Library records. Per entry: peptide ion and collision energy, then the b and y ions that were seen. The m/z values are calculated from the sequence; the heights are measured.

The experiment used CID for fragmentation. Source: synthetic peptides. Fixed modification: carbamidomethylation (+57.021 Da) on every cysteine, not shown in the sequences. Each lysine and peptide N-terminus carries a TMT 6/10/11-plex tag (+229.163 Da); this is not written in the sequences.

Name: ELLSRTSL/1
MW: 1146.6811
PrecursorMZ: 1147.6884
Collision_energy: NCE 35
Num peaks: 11
359.2128 9 b1
472.2969 20 b2
476.2827 2 y4
563.3148 4 y5
585.3809 30 b3
672.4130 15 b4
676.3988 13 y6
789.4828 100 y7
828.5141 30 b5
929.5618 8 b6
1016.5938 21 b7

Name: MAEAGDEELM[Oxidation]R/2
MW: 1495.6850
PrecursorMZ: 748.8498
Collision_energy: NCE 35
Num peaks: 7
561.2904 33 b3
632.3275 17 b4
693.3236 50 y5
804.3759 100 b6
933.4185 33 b7
936.4091 17 y8
1062.4611 33 b8

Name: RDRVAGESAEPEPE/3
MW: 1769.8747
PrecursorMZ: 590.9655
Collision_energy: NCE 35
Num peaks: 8
245.1132 39 y2
471.2086 5 y4
501.2982 2 b2
507.2881 3 b7++
650.8440 37 b10++
699.3704 5 b11++
756.4678 5 b4
763.8917 100 b12++

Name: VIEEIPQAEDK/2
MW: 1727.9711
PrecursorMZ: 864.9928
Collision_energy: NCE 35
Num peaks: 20
329.2386 11 b1
376.2757 28 y1
442.3227 8 b2
491.3027 7 y2
571.3653 15 b3
620.3453 5 y3
691.3824 7 y4
700.4079 65 b4
813.4919 68 b5
819.4410 2 y5
910.5447 1 b6
916.4937 100 y6
1029.5778 15 y7
1038.6033 3 b7
1109.6404 2 b8
1158.6204 9 y8
1238.6830 4 b9
1287.6630 9 y9
1353.7100 15 b10
1400.7471 11 y10

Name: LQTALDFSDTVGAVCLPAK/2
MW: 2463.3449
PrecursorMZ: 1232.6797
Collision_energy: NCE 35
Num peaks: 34
376.2757 17 y1
471.3128 7 b2
544.3656 100 y3
572.3605 5 b3
643.3976 15 b4
657.4497 11 y4
756.4817 13 b5
797.4290 4 y13++
817.4803 22 y5
871.5087 71 b6
916.5488 16 y6
947.0031 1 y16++
987.5859 9 y7
1018.5771 13 b7
1044.6073 45 y8
1061.5563 2 y18++
1105.6091 10 b8
1143.6758 17 y9
1220.6360 28 b9
1244.7234 27 y10
1321.6837 5 b10
1359.7504 4 y11
1420.7521 19 b11
1446.7823 13 y12
1477.7736 14 b12
1548.8107 21 b13
1593.8508 21 y13
1647.8792 27 b14
1708.8777 16 y14
1807.9098 17 b15
1821.9618 5 y15
1892.9989 9 y16
1920.9938 27 b16
1994.0466 4 y17

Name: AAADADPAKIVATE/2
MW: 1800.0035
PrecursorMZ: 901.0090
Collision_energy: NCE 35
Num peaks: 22
301.2073 4 b1
372.2444 6 b2
443.2816 5 b3
529.3264 1 y8++
558.3085 37 b4
629.3456 5 b5
635.3638 22 b9++
691.9058 27 b10++
715.3904 2 y12++
741.4401 41 b11++
744.3726 100 b6
776.9586 35 b12++
827.4824 28 b13++
889.5556 1 y6
912.4624 2 b8
1057.6455 80 y8
1172.6724 4 y9
1243.7096 18 y10
1269.7203 1 b9
1358.7365 3 y11
1429.7736 2 y12
1500.8107 3 y13

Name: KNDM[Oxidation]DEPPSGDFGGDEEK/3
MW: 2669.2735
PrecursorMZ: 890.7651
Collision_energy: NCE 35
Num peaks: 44
351.2392 3 b2++
375.1976 2 y4++
376.2757 8 y1
403.7083 1 y5++
408.7526 53 b3++
482.2703 2 b4++
505.3183 4 y2
505.7532 2 y7++
539.7838 64 b5++
563.2667 1 y8++
587.4281 4 b1
591.7775 3 y9++
604.3051 26 b6++
634.3609 29 y3
635.2935 6 y10++
652.8315 6 b7++
683.8198 3 y11++
701.4710 3 b2
732.3463 100 y12++
744.8739 6 b9++
749.3879 6 y4
773.3846 3 b10++
806.4093 8 y5
816.4980 10 b3
830.8981 60 b11++
854.3810 4 y14++
863.4308 49 y6
904.4323 5 b12++
927.8987 2 y15++
963.5334 1 b4
1010.4992 43 y7
1018.9672 10 b15++
1078.5603 10 b5
1083.4885 1 b16++
1125.5261 8 y8
1148.0098 4 b17++
1182.5476 8 y9
1207.6029 43 b6
1269.5796 10 y10
1366.6324 13 y11
1463.6852 26 y12
1545.7620 1 b10
1592.7278 14 y13
1854.7902 4 y15

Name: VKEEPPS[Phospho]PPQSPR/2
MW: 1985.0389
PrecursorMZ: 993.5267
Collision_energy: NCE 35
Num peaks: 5
681.3679 23 y6
815.5391 3 b3
944.5817 100 b4
945.4189 63 y8
1042.4717 4 y9

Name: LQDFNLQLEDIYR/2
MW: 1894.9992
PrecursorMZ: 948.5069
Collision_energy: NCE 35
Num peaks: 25
338.1823 3 y2
343.2543 16 b1
451.2664 40 y3
471.3128 16 b2
566.2933 22 y4
586.3398 89 b3
695.3359 6 y5
713.3541 2 y11++
733.4082 14 b4
777.3834 2 y12++
808.4199 14 y6
847.4511 33 b5
936.4785 10 y7
960.5352 17 b6
1049.5626 12 y8
1088.5938 26 b7
1163.6055 15 y9
1201.6779 11 b8
1310.6740 100 y10
1330.7205 15 b9
1425.7009 17 y11
1445.7474 41 b10
1553.7594 16 y12
1558.8314 7 b11
1721.8948 9 b12

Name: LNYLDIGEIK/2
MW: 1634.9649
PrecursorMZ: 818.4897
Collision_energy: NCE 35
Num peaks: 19
343.2543 10 b1
376.2757 73 y1
457.2972 13 b2
489.3598 57 y2
590.3448 2 y8++
618.4024 5 y3
620.3605 19 b3
675.4238 35 y4
733.4446 21 b4
788.5079 90 y5
848.4716 100 b5
903.5349 22 y6
961.5556 20 b6
1016.6190 20 y7
1018.5771 7 b7
1147.6196 42 b8
1179.6823 11 y8
1260.7037 31 b9
1293.7252 19 y9